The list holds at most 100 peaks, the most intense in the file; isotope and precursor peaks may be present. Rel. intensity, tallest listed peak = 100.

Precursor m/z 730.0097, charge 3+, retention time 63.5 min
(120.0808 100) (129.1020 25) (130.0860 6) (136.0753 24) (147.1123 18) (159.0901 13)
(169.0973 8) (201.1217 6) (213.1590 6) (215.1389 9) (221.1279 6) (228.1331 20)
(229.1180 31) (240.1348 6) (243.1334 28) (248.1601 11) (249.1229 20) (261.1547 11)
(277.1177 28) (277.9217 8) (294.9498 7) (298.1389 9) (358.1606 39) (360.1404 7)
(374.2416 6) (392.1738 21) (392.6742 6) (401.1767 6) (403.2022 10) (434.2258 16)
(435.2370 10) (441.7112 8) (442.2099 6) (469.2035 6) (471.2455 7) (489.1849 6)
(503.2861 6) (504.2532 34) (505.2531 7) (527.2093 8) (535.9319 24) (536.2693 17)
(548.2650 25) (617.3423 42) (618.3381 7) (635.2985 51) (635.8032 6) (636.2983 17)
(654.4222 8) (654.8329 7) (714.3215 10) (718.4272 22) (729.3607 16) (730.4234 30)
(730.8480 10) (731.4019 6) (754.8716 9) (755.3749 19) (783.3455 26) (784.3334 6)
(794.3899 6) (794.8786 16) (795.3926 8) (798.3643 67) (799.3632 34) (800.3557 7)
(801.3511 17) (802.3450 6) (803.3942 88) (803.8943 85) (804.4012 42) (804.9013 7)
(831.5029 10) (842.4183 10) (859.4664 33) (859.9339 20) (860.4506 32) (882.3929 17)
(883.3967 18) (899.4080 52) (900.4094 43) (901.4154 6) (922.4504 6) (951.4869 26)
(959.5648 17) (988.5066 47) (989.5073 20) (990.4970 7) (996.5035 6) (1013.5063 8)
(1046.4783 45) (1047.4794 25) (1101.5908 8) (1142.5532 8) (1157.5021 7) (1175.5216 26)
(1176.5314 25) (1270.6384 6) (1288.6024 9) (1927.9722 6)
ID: VQGEWNSVLEFTYSNGETK
Assignment confidence: near certain, 99%
Also possible: nothing close
Calculated monoisotopic mass: 2187.0120 Da; Precursor mass error: -2.2 ppm; Bonds covered: 14 of 18; Source protein: Oxysterol-binding protein-related protein 11 (OSBPL11, Q9BXB4); Residues: 631-649; Species: Homo sapiens; Precursor neutral mass: 2187.007 Da
Assigned peaks: F immonium (120.0808) | y1-H2O+ (129.1020) | y1-NH3+ (130.0860) | Y immonium (136.0753) | y1+ (147.1123) | W immonium (159.0901) | b2+ (228.1331) | y2+ (248.1601) | y4+ (434.2258) | y5+ (548.2650) | y6+ (635.2985) | y6+ M+1 (636.2983) | b6+ (714.3215) | b7-H2O+ (783.3455) | b7-NH3+ (784.3334) | y14++ (794.8786) | y7+ (798.3643) | y7+ M+1 (799.3632) | b7+ (801.3511) | b8-NH3+ (883.3967) | y8+ (899.4080) | y8+ M+1 (900.4094) | y8+ M+2 (901.4154) | b9+ (1013.5063) | y9+ (1046.4783) | y9+ M+1 (1047.4794) | b10+ (1142.5532) | y10-H2O+ (1157.5021) | y10+ (1175.5216) | y10+ M+1 (1176.5314) | y11+ (1288.6024)

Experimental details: The sample was prepared from Homo sapiens. The peptides come from proteins digested with trypsin. Peptide fragmentation: HCD.